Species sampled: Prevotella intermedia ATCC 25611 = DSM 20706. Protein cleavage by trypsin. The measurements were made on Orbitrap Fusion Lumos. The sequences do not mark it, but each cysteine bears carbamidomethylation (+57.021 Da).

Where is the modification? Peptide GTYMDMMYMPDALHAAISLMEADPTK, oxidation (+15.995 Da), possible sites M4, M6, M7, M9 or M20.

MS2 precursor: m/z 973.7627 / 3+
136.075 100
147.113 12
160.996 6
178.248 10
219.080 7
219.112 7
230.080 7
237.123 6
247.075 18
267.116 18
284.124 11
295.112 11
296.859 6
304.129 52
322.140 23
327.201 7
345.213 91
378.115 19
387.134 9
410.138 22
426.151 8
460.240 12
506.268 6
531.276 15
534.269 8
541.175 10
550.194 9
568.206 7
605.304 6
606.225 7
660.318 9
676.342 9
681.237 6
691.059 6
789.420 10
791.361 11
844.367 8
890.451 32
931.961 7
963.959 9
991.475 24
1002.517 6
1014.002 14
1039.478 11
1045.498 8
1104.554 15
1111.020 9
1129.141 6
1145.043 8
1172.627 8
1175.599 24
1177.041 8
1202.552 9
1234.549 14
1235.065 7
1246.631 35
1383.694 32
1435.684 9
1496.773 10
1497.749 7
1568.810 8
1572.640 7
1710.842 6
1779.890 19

Take y18^2+ at 963.959 and y19^2+ at 1045.498: this evidence fits M9 and not M7. A modification at M9 accounts for y18^2+ at 963.959, y19^2+ at 1045.498 and y20^2+ at 1111.020, whereas one at M6 does not. A modification at M9 accounts for y18^2+ at 963.959, y19^2+ at 1045.498 and y20^2+ at 1111.020, whereas one at M4 does not. Site: M9. Peptide: GTYMDMMYM(+15.99)PDALHAAISLMEADPTK.

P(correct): 98%
Fragment ions: 136.075 = Y immonium | 345.213 = y3 | 304.129 = b3-H2O | 1246.631 = y12 | 890.451 = y17^2+ | 1383.694 = y13 | 991.475 = y9 | 1175.599 = y11 | 322.140 = b3 | 410.138 = internal YMD | 1779.890 = y17 | 378.115 = internal MDM | 267.116 = internal YM-CO | 247.075 = internal MD | 1104.554 = y10 | 531.276 = y5 | 147.113 = y1 | 460.240 = y4 | 295.112 = internal YM | 791.361 = y7 | 284.124 = internal PDA | 541.175 = internal YMDM | 1496.773 = y14 | 660.318 = y6 | 1111.020 = y20^2+ | 550.194 = b5-H2O | 963.959 = y18^2+ | 534.269 = internal PDALH | 1045.498 = y19^2+ | 426.151 = internal MMY | 327.201 = y3-H2O | 219.080 = internal MD-CO | 568.206 = b5 | 605.304 = internal PDALHA | 681.237 = b6-H2O